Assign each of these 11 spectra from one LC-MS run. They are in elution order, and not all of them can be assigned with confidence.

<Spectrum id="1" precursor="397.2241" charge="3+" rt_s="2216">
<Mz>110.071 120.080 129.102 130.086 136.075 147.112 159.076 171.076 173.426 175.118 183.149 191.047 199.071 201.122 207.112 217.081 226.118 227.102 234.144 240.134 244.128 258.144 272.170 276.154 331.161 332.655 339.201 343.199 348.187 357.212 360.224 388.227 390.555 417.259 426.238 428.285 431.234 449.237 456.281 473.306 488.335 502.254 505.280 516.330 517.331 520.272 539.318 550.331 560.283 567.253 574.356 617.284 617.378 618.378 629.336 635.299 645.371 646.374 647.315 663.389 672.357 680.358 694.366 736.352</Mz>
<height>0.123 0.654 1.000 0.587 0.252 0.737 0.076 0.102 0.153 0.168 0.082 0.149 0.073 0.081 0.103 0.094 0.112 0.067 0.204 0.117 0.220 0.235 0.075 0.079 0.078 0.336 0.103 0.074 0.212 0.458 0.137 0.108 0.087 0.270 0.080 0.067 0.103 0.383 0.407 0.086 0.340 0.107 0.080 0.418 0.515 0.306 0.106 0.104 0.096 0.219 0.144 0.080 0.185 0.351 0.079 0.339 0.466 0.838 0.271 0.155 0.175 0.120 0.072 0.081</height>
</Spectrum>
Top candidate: unassigned
Precursor neutral mass: 1188.650 Da
A peptide near this m/z would explain some peaks: KDIVTDATNSK/3 at m/z 397.88, with 147.112 -> y1; 234.144 -> y2; 244.128 -> b2; 348.187 -> y3; 357.212 -> b3; 449.237 -> y4; 456.281 -> b4; 520.272 -> y5; 635.299 -> y6; 672.357 -> b6; 736.352 -> y7

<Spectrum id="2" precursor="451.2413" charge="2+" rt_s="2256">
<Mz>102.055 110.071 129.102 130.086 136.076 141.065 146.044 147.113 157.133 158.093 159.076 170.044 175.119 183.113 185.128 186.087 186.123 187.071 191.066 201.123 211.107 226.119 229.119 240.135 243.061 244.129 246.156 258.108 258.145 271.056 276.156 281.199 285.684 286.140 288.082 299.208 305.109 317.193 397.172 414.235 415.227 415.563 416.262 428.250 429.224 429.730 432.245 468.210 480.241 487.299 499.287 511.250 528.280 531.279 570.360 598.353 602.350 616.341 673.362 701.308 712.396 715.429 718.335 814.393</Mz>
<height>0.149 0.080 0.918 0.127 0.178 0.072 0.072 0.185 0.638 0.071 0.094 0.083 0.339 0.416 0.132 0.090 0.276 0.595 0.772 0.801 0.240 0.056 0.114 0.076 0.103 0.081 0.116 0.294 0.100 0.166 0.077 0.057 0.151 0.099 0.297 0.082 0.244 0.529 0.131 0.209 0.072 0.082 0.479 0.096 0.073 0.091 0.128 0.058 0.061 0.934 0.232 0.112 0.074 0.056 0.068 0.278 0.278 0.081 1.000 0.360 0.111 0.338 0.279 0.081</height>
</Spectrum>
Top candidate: EVGEAVAAR
Confidence: 0.99
Elemental formula: C37H64N12O14; Intensity explained: 38%; Precursor neutral mass: 900.468 Da
Fragment assignments: 175.119 -> y1 +R; 246.156 -> y2 +A; 317.193 -> y3 +A; 416.262 -> y4 +V; 487.299 -> y5 +A; 616.341 -> y6 +E; 673.362 -> y7 +G; 229.119 -> b2 +EV; 286.140 -> b3 +G; 158.093 -> y1-17; 211.107 -> b2-18; 397.172 -> b4-18; 468.210 -> b5-18; 102.055 -> a1; 201.123 -> a2; 258.145 -> a3; 258.108 -> int(GEA)

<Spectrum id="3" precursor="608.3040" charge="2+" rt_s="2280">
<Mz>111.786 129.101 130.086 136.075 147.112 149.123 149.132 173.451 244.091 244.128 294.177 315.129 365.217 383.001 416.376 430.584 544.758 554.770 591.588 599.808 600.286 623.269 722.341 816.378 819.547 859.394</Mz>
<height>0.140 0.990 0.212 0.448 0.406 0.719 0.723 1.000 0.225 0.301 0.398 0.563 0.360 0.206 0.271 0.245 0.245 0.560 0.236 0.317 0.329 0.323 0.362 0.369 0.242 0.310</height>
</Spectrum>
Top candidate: KDIHVEVC[+58.0055]SK
Confidence: 0.90
Precursor neutral mass: 1214.593 Da
Fragment assignments: 147.112 -> y1 +K; 623.269 -> y5; 722.341 -> y6 +V; 859.394 -> y7 +H; 244.128 -> b2 +KD; 129.101 -> y1-18; 130.086 -> y1-17

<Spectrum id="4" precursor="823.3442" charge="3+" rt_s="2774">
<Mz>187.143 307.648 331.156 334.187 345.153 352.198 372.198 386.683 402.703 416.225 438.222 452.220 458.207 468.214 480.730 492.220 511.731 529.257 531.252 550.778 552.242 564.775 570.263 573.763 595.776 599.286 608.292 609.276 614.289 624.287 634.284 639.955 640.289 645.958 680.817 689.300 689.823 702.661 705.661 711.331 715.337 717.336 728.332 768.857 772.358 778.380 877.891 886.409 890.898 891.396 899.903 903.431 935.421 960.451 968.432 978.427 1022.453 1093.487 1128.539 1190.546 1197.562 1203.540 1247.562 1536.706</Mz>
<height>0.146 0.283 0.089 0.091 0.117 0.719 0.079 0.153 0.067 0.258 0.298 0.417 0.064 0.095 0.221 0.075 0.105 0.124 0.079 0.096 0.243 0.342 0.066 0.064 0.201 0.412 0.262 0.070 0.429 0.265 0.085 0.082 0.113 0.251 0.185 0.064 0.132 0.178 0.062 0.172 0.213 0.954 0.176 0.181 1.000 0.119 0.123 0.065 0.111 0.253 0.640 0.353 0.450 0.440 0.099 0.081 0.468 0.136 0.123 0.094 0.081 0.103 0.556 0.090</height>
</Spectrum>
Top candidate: not identified
Precursor neutral mass: 2467.011 Da

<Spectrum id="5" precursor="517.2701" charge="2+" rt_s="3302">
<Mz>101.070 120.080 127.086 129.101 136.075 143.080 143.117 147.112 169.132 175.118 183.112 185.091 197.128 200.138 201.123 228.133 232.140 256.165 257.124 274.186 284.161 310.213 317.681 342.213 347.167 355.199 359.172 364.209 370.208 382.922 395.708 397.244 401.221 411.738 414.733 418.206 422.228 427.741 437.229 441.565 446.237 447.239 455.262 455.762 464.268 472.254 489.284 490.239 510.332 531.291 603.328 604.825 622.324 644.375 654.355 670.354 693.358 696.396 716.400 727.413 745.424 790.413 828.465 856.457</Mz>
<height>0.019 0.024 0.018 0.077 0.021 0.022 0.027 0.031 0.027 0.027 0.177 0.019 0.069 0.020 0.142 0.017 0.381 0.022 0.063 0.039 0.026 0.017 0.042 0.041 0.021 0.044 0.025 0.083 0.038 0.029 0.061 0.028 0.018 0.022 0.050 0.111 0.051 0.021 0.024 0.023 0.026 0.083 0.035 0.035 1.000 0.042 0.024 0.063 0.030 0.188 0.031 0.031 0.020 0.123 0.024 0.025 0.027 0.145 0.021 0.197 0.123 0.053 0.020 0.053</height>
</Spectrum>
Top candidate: AATPAEFAGAK
Confidence: 0.60
Precursor neutral mass: 1032.526 Da
Fragment assignments: 147.112 -> y1 +K; 622.324 -> y6; 693.358 -> y7 +A; 790.413 -> y8 +P; 395.708 -> y8^2+; 446.237 -> y9^2+ +T; 143.080 -> b2 +AA; 129.101 -> y1-18; 200.138 -> y2-18; 201.123 -> y2-17; 437.229 -> y9-18^2+; 120.080 -> immonium F

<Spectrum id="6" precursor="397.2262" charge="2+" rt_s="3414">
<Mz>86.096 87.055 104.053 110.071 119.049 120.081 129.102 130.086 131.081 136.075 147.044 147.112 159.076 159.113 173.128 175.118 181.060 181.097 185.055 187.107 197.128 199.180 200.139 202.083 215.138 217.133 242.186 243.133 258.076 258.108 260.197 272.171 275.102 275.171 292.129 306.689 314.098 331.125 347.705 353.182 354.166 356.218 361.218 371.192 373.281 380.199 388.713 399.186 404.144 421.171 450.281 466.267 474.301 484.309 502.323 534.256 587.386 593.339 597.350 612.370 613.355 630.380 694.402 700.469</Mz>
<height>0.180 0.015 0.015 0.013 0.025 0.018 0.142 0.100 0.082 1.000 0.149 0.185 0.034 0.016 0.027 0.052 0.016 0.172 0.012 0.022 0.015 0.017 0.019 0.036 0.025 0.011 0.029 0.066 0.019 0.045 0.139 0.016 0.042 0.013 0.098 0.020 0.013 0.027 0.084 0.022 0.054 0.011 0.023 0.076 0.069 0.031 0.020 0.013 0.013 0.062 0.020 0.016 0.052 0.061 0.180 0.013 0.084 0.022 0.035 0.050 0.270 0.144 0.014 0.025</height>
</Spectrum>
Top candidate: YAGEILK
Confidence: 0.65
Not ruled out: GAYELLK, 0.05
More than one sequence is compatible with the scan.
Precursor neutral mass: 792.438 Da
Fragment assignments under the best match: 147.112 -> y1 +K; 260.197 -> y2 +L; 373.281 -> y3 +I; 502.323 -> y4 +E; 630.380 -> y6 +AG; 292.129 -> b3 +YAG; 421.171 -> b4 +E; 534.256 -> b5 +I; 129.102 -> y1-18; 130.086 -> y1-17; 242.186 -> y2-18; 484.309 -> y4-18; 612.370 -> y6-18; 613.355 -> y6-17; 306.689 -> y6-18^2+; 388.713 -> parent-17^2+; 215.138 -> int(EI-28); 243.133 -> int(EI); 258.108 -> int(AGE); 356.218 -> int(EIL); 371.192 -> int(AGEI); 86.096 -> immonium L/I; 136.075 -> immonium Y

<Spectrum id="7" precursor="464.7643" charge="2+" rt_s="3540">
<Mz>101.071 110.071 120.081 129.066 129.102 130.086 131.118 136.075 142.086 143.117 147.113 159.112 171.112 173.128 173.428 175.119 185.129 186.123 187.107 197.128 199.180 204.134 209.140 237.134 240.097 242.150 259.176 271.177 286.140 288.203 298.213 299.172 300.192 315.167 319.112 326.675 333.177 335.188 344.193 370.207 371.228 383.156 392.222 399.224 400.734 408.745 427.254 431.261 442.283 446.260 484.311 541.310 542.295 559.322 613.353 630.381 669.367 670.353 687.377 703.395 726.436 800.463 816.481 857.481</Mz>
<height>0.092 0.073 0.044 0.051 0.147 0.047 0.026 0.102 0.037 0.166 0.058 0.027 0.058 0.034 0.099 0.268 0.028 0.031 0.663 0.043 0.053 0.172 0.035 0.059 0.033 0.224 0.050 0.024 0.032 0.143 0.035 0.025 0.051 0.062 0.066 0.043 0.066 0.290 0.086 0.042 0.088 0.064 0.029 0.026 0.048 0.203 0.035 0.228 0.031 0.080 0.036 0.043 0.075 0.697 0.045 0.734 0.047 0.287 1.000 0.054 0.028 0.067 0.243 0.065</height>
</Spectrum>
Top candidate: none found
Precursor neutral mass: 927.514 Da

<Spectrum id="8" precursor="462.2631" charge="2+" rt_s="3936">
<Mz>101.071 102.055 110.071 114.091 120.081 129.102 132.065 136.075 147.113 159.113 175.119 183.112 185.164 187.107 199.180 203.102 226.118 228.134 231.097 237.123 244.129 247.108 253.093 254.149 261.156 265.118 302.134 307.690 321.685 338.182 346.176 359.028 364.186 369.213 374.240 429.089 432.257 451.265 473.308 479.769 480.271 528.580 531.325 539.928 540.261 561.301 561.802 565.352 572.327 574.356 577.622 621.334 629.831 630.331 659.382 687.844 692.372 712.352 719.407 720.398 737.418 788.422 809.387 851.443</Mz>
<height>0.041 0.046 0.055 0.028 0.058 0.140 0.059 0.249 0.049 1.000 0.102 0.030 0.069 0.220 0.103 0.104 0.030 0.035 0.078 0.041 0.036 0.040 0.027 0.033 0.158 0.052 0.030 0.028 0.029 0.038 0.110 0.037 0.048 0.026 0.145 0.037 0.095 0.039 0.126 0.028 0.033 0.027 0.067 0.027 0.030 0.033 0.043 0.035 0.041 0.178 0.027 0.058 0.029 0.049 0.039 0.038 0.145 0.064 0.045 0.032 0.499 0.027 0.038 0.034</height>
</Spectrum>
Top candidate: SVYTVLNK
Confidence: 0.98
Elemental formula: C42H70N10O13; Intensity explained: 61%; Precursor neutral mass: 922.512 Da
Fragment assignments: 147.113 -> y1 +K; 261.156 -> y2 +N; 374.240 -> y3 +L; 473.308 -> y4 +V; 574.356 -> y5 +T; 737.418 -> y6 +Y; 369.213 -> y6^2+; 187.107 -> b2 +SV; 129.102 -> y1-18; 244.129 -> y2-17; 719.407 -> y6-18; 720.398 -> y6-17; 159.113 -> a2; 228.134 -> int(LN); 237.123 -> int(YT-28); 247.108 -> int(YT-18); 265.118 -> int(YT); 346.176 -> int(VYT-18); 364.186 -> int(VYT); 136.075 -> immonium Y

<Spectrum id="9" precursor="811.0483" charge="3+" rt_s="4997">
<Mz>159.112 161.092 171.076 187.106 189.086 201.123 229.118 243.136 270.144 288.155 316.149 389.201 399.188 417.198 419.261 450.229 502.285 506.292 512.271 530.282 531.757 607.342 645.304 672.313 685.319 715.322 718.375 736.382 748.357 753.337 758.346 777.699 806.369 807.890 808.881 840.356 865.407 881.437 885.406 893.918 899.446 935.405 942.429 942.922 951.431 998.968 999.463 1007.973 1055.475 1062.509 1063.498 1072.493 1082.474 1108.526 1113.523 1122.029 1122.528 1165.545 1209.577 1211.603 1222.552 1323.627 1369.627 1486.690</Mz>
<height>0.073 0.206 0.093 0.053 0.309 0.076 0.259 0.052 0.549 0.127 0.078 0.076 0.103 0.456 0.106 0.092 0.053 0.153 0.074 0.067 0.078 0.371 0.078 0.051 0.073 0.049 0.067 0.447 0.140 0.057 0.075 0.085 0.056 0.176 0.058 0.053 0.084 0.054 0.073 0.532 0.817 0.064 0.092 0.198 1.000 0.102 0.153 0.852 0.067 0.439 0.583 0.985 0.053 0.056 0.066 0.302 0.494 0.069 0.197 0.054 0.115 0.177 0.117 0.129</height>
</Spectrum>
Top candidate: unknown
Precursor neutral mass: 2430.123 Da

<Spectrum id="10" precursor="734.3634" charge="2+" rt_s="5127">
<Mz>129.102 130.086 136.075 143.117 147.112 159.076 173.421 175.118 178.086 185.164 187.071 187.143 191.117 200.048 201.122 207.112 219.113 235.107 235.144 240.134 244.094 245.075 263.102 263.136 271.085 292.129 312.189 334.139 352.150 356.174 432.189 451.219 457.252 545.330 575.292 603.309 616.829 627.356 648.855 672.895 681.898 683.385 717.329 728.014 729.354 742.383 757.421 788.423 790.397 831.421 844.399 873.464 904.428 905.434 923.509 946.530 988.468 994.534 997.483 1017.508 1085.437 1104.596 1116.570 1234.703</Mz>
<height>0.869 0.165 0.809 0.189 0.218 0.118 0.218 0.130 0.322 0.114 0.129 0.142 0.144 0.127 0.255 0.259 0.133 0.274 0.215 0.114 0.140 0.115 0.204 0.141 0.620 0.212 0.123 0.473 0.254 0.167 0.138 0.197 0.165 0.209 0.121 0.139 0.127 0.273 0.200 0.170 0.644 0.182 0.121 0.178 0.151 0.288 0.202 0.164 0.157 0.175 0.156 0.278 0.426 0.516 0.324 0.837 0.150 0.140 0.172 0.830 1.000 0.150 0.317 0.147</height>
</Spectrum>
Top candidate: STYVIDEDGVIEK
Confidence: 0.90
Elemental formula: C64H102N14O25; Intensity explained: 28%; Precursor neutral mass: 1466.712 Da
Fragment assignments: 147.112 -> y1 +K; 545.330 -> y5; 904.428 -> y8 +DED; 1017.508 -> y9 +I; 1116.570 -> y10 +V; 352.150 -> b3 +STY; 451.219 -> b4 +V; 129.102 -> y1-18; 130.086 -> y1-17; 334.139 -> b3-18; 136.075 -> immonium Y

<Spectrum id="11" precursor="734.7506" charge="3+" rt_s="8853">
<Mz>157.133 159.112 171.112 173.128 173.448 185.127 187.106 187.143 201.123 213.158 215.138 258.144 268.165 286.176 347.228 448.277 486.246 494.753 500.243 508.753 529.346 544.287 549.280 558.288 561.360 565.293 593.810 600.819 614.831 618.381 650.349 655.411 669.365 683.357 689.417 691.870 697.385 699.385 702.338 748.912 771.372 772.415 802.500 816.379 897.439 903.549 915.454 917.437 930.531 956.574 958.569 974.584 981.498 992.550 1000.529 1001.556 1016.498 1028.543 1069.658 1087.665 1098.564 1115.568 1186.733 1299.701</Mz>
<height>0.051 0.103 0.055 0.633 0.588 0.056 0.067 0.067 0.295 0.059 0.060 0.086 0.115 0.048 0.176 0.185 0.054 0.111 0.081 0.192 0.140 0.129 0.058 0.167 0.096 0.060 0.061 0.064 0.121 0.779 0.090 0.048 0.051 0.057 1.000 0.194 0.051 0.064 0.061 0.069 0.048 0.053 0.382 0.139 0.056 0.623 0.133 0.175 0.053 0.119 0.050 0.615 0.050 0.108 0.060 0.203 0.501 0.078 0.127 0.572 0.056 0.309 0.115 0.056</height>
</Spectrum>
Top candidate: no reliable match
Precursor neutral mass: 2201.230 Da

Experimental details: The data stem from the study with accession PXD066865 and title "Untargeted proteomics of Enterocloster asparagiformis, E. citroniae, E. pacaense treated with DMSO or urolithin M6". Anaerobic cultures treated 4 h with 50 µM urolithin M6 or DMSO; cells pelleted, PBS-washed, sonicated in Tris/NaCl lysis buffer with protease inhibitors; soluble proteins analysed by untargeted LC-MS/MS on an Orbitrap Fusion. The peptides result from digestion with trypsin. Instrument = Orbitrap Fusion.